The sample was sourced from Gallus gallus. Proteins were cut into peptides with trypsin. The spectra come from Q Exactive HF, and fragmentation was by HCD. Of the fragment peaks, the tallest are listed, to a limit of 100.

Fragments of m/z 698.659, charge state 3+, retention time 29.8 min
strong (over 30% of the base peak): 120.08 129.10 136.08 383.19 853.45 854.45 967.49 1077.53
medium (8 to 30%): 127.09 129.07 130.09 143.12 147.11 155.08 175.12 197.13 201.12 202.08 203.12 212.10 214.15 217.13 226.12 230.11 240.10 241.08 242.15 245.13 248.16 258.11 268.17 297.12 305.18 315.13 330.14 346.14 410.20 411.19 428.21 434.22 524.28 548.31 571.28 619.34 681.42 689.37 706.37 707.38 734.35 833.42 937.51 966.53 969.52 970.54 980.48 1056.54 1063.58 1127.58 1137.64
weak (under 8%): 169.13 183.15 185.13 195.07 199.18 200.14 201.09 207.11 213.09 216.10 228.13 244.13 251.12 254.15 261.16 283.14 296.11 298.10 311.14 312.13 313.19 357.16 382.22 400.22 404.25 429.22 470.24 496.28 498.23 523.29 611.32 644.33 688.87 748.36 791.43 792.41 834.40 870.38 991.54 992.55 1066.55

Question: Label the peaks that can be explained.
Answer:
ion	m/z
immonium F	120.08
y1-H2O	129.10
y9	1077.53
immonium Y	136.08
y1	147.11
y6	734.35
y5	571.28
y1-NH3	130.09
y7	833.42
y2	248.16
y8	980.48
b2-H2O	226.12
y4	434.22
b2	244.13

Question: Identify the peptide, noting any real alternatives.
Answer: DKC[Carbamidomethyl]YTTTFPFVYHGETK
ID confidence: 99%

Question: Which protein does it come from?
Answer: Joining chain of multimeric IgA and IgM (JCHAIN, E1BY93), residues 128 to 144.

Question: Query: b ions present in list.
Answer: b2.

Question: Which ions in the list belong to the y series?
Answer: y1, y2, y4, y5, y6, y7, y8 and y9.